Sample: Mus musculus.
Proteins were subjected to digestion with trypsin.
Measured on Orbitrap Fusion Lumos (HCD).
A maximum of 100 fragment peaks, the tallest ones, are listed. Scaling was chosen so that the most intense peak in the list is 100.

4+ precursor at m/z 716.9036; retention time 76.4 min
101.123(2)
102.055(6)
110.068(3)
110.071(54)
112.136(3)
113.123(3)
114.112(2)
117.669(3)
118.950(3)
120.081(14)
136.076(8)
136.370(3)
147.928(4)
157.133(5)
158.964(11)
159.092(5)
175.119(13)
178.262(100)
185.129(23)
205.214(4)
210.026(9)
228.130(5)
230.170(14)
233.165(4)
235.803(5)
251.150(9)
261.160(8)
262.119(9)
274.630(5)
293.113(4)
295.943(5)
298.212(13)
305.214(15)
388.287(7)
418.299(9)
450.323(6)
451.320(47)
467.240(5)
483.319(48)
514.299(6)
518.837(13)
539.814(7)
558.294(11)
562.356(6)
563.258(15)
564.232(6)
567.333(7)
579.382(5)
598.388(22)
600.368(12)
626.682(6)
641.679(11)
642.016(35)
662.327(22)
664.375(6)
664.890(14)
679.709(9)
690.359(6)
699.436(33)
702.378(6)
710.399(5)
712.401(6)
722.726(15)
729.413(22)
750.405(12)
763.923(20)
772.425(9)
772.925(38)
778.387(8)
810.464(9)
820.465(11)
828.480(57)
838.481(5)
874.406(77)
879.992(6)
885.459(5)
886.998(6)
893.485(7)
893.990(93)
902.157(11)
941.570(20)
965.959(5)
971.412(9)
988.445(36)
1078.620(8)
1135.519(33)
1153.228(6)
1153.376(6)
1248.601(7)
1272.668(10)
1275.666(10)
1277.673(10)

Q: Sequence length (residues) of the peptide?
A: Residues: 16.

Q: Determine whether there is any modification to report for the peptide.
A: Yes. Modification list: a TMTpro tag on the N-terminus, a TMTpro tag on K2, deamidation on N3 and a TMTpro tag on K16.

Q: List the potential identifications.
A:
- (+304.21)-LK(+304.21)N(+0.98)AYEESLEHLETFK(+304.21), 99%

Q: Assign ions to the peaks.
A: 451.320: y1 +K(+304.21); 598.388: y2 +F; 699.436: y3 +T; 828.480: y4 +E; 941.570: y5 +L; 1078.620: y6 +H; 539.814: y6 2+; 418.299: b1 +(+304.21)-L; 483.319: b3 2+ +K(+304.21)N(+0.98); 518.837: b4 2+ +A; 600.368: b5 2+ +Y; 664.890: b6 2+ +E; 729.413: b7 2+ +E; 772.925: b8 2+ +S; 893.990: b10 2+ +LE; 642.016: b11 3+ +H; 679.709: b12 3+ +L; 722.726: b13 3+ +E; 810.464: y4-H2O; 763.923: b8-H2O 2+; 820.465: b9-H2O 2+; 712.401: p-H2O 4+; 251.150: HL internal; 293.113: YE internal; 102.055: imm. E; 110.071: imm. H; 120.081: imm. F; 136.076: imm. Y; 305.214: intact tag

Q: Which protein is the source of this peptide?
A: Myosin-6 (Myh6, Q02566), residues 1486 to 1501 (shared; other genes: 1).

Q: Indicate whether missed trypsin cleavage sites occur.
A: 1: after K2.

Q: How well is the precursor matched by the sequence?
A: A theoretical m/z of 716.9020 puts the error at +2.2 ppm.

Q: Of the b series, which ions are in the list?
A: b1, b3, b4, b5, b6, b7, b8, b10, b11, b12 and b13.